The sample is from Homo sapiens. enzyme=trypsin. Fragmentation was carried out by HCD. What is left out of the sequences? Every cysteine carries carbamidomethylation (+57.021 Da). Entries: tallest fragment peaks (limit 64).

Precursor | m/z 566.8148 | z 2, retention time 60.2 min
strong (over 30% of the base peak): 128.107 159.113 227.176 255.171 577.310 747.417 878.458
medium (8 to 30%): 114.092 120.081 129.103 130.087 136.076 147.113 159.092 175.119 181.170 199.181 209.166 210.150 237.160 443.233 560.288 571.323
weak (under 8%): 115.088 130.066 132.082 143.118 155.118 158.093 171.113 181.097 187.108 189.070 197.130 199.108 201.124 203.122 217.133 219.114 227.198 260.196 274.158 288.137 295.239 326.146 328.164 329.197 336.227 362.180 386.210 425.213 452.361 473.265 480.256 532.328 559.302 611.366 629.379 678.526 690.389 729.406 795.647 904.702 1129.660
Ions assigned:
120.081  F immonium
128.107  a1
143.118  internal GI-CO
158.093  y1-NH3
171.113  internal GI
175.119  y1
181.097  internal PT-H2O
189.070  internal MG
199.108  internal PT
227.176  a2
237.160  b2-H2O
255.171  b2
288.137  internal VMG
362.180  y3-NH3
386.210  b3
443.233  b4
480.256  y4
559.302  y5-H2O
560.288  y5-NH3
577.310  y5
690.389  y6
729.406  y7-H2O
747.417  y7
878.458  y8
Assignment: (ac)-LVMGIPTFGR - 0.99
PTMs: acetylation on the N-terminus
Chemical formula: C52H85N13O13S
Theoretical neutral mass: 1131.6111 Da
Precursor mass error: +3.5 ppm
Bonds covered: 6 of 9
Protein's organism: Homo sapiens
Precursor neutral mass: 1131.615 Da